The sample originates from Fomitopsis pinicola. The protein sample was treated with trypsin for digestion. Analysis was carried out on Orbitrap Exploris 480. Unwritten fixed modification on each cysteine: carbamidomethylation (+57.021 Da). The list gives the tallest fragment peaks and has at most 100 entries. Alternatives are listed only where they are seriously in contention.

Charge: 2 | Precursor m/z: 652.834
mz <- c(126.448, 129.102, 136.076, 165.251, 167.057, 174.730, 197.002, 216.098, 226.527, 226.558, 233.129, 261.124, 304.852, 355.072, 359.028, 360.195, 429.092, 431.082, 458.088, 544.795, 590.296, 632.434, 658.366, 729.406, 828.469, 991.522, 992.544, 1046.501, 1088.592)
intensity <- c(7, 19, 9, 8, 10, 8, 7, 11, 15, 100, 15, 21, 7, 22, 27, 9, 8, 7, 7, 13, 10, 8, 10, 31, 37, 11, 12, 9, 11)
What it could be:
- TDPYVANQAVAR [probable]
Elemental formula: C56H89N17O19; Explained intensity: 28%; Backbone bonds with an ion: 5 of 11; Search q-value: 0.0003; Order not fixed by the main ion series: T1-D2, N7-R12
What each peak is: y6 658.37, y7 +A 729.41, y8 +V 828.47, y9 +Y 991.52, y10 +P 1088.59, y10 2+ 544.80, internal PYV 360.20, imm Y 136.08